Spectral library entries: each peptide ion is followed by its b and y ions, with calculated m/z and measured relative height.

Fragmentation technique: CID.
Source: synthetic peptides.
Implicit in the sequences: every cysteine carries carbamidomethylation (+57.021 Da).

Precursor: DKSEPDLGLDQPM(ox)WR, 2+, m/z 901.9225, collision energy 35
733.345;999 = y5
1070.500;991 = b10
1343.641;931 = y11
844.409;635 = y14++
672.284;535 = b6
672.324;535 = y11++
1131.562;512 = y9
1018.477;451 = y8
605.286;329 = y4
848.372;230 = y6
955.473;201 = b9
1198.559;188 = b11
460.204;176 = b4
785.368;156 = b7
1559.716;125 = y13
961.456;70 = y7
1472.684;62 = y12
842.389;42 = b8
1246.589;41 = y10
780.362;35 = y13++
557.257;28 = b5
361.198;25 = y2
1628.726;24 = b14
814.867;20 = b14++
331.161;19 = b3
566.284;14 = y9++
1442.647;13 = b13
508.234;12 = y3
481.232;10 = y7++
478.240;9 = b9++
648.309;7 = b12++
393.187;6 = b7++
1295.611;3 = b12

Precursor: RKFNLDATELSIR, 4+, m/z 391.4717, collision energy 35
538.280;999 = b9++
375.235;590 = y3
488.319;297 = y4
244.663;227 = y4++
473.759;196 = b8++
425.895;164 = b11+++
594.822;122 = b10++
359.189;110 = b9+++
359.708;110 = y6++
288.203;95 = y2
423.235;94 = b7++
396.884;85 = b10+++
175.119;52 = y1
316.175;41 = b8+++
188.121;39 = y3++
617.362;32 = y5
469.593;32 = y12+++
309.184;29 = y5++
463.589;15 = b12+++
452.740;11 = y8++
432.272;7 = b3
638.338;7 = b11++
509.282;6 = y9++
546.315;4 = b4
566.304;4 = y10++
285.203;3 = b2
143.105;2 = b2++
144.605;2 = y2++
144.762;2 = b3+++
282.492;2 = b7+++
774.426;1 = b6
639.838;1 = y11++
659.399;1 = b5
789.446;1 = y7
387.716;1 = b6++

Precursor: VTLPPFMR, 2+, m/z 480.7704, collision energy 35
647.333;999 = y5
380.712;491 = y6++
324.170;483 = y5++
760.417;456 = y6
201.123;138 = b2
453.228;131 = y3
314.207;69 = b3
550.281;54 = y4
655.381;51 = b6
411.260;24 = b4
861.465;22 = y7
306.159;21 = y2
175.119;18 = y1
431.236;17 = y7++
786.422;14 = b7
508.313;12 = b5
275.644;8 = y4++

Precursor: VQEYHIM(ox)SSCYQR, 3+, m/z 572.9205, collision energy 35
228.134;999 = b2
599.261;905 = y9++
713.304;701 = y5
530.731;608 = y8++
626.260;504 = b10++
626.271;504 = y4
459.213;363 = b7++
947.371;334 = y7
657.299;300 = b5
357.155;290 = y5++
357.177;290 = b3
466.241;242 = y3
546.245;218 = b9++
1060.455;153 = y8
474.189;147 = y7++
770.383;114 = b6
502.729;99 = b8++
175.119;76 = y1
771.821;74 = b12++
303.178;66 = y2
385.695;65 = b6++
520.240;65 = b4
917.419;58 = b7
313.639;58 = y4++
329.153;49 = b5++
707.792;20 = b11++
1004.451;20 = b8
1197.514;14 = y9
1091.483;11 = b9
233.624;7 = y3++
1251.513;3 = b10

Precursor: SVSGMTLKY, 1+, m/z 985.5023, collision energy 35
804.428;999 = b8
799.402;986 = y7
676.333;777 = b7
524.308;359 = y4
712.370;291 = y6
563.249;228 = b6
310.176;218 = y2
423.260;179 = y3
462.202;146 = b5
655.348;55 = y5
898.470;44 = y8
331.161;38 = b4

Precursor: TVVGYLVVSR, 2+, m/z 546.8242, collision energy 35
892.525;999 = y8
793.457;419 = y7
446.766;417 = y8++
201.123;290 = b2
573.372;253 = y5
460.288;246 = y4
361.219;211 = y3
262.151;148 = y2
736.435;130 = y6
300.192;119 = b3
520.277;103 = b5
633.361;98 = b6
732.429;85 = b7
831.497;72 = b8
357.213;40 = b4
918.529;29 = b9
175.119;23 = y1
496.300;12 = y9++
368.721;11 = y6++
991.594;1 = y9
397.232;1 = y7++

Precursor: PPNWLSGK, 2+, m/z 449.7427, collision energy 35
401.216;999 = y7++
801.425;947 = y7
704.373;227 = y6
291.166;198 = y3
608.319;189 = b5
695.351;139 = b6
590.330;99 = y5
752.373;93 = b7
404.250;89 = y4
204.134;71 = y2
495.235;54 = b4
147.113;45 = y1
195.113;40 = b2
309.156;34 = b3
352.690;12 = y6++

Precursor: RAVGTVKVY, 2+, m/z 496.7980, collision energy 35
406.261;999 = b8++
712.446;384 = b7
584.352;255 = b6
281.150;116 = y2
409.245;43 = y3
182.081;30 = y1
485.283;25 = b5
356.727;24 = b7++
811.515;15 = b8
228.146;13 = b2
327.214;11 = b3
384.235;7 = b4
836.488;3 = y8
383.229;3 = y7++
666.382;3 = y6
508.313;2 = y4
765.451;1 = y7
609.361;1 = y5
243.145;1 = b5++
192.621;1 = b4++

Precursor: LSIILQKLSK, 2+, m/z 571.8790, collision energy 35
716.466;999 = y6
829.551;829 = y7
471.821;817 = y8++
515.337;557 = y9++
603.382;410 = y5
909.613;245 = b8
996.645;203 = b9
314.207;203 = b3
475.324;185 = y4
942.635;174 = y8
415.279;173 = y7++
427.292;161 = b4
347.229;158 = y3
234.145;136 = y2
796.529;107 = b7
540.376;103 = b5
201.123;75 = b2
668.434;55 = b6
498.826;42 = b9++
1029.667;35 = y9
358.737;26 = y6++
398.768;21 = b7++
455.310;16 = b8++

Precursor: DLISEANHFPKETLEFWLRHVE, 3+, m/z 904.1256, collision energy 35
1185.087;999 = y19++
1077.050;471 = y17++
1232.624;401 = b20++
842.446;387 = y13++
1164.095;373 = b19++
986.521;336 = y7
1041.531;301 = y16++
839.452;297 = y6
984.510;262 = y15++
915.981;250 = y14++
1115.563;247 = y8
1141.571;225 = y18++
1241.629;222 = y20++
1027.484;200 = b9
653.373;187 = y5
540.289;179 = y4
880.416;147 = b8
1029.502;86 = b17++
1228.647;80 = y9
1329.695;69 = y10
793.920;68 = y12++
1683.885;68 = y13
862.928;65 = b15++
691.341;63 = b12++
384.188;60 = y3
936.462;59 = b16++
665.351;51 = y10++
1124.537;48 = b10
798.407;46 = b14++
1086.044;39 = b18++
342.202;36 = b3
629.314;35 = b6
729.872;34 = y11++
743.357;32 = b7
1458.738;31 = y11
429.234;27 = b4
493.764;24 = y7++
1252.632;23 = b11
1381.675;23 = b12
558.277;21 = b5
558.285;21 = y8++
420.230;11 = y6++
1830.954;11 = y14
514.246;9 = b9++
1586.833;8 = y12
1482.722;7 = b13
1724.849;7 = b15
1595.806;4 = b14
327.190;4 = y5++
1871.917;1 = b16
1968.013;1 = y15

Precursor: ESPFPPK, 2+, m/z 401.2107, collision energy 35
341.218;999 = y3
293.173;152 = y5++
244.166;106 = y2
461.203;78 = b4
585.340;70 = y5
558.256;70 = b5
217.082;53 = b2
314.135;50 = b3
488.287;32 = y4
147.113;25 = y1
655.309;19 = b6
336.689;14 = y6++
672.372;13 = y6

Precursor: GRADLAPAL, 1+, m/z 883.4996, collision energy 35
400.194;999 = b4
584.315;563 = b6
513.278;368 = b5
752.405;321 = b8
300.192;117 = y3
371.229;68 = y4
681.368;43 = b7
285.167;39 = b3
826.478;19 = y8
484.313;11 = y5
670.377;5 = y7
599.340;1 = y6

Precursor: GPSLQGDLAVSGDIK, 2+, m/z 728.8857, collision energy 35
974.515;999 = y10
1102.574;521 = y11
519.277;422 = y5
689.383;269 = y7
618.346;266 = y6
1197.575;242 = b13
938.494;230 = b10
802.467;226 = y8
483.256;170 = b5
917.494;144 = y9
260.197;116 = y2
839.426;111 = b9
1215.658;109 = y12
700.375;105 = y14++
768.389;100 = b8
1025.526;95 = b11
608.333;92 = y12++
655.305;90 = b7
1310.659;89 = b14
432.245;67 = y4
242.114;58 = b3
355.198;57 = b4
1302.690;52 = y13
651.849;31 = y13++
540.278;31 = b6
551.791;30 = y11++
375.224;29 = y3
1082.548;17 = b12
345.195;14 = y7++
459.251;10 = y9++

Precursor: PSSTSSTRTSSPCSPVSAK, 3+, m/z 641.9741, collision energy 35
870.415;999 = y17++
913.931;704 = y18++
776.375;322 = y15++
826.899;268 = y16++
732.859;169 = y14++
845.419;139 = y8
423.213;126 = y8++
905.432;86 = b9
1079.496;43 = b11
588.335;42 = y6
588.778;42 = b12++
689.343;39 = y13++
540.252;39 = b11++
501.303;35 = y5
932.451;30 = y9
466.729;23 = y9++
748.366;23 = y7
305.182;20 = y3
496.736;17 = b10++
992.464;17 = b10
889.405;15 = b18++
185.092;14 = b2
373.172;14 = b4
712.310;13 = b14++
402.696;12 = b8++
460.204;12 = b5
810.370;11 = b16++
272.124;10 = b3
1019.483;10 = y10
853.886;10 = b17++
668.794;10 = b13++
1120.530;10 = y11
453.220;8 = b9++
547.236;5 = b6
374.687;4 = y7++
218.150;4 = y2
804.385;4 = b8
760.836;3 = b15++
404.250;2 = y4
1276.631;1 = y12
1423.612;1 = b14
202.629;1 = y4++
1619.733;1 = b16
1336.580;1 = b13
648.284;1 = b7
1377.679;1 = y13
510.245;1 = y10++
1176.549;1 = b12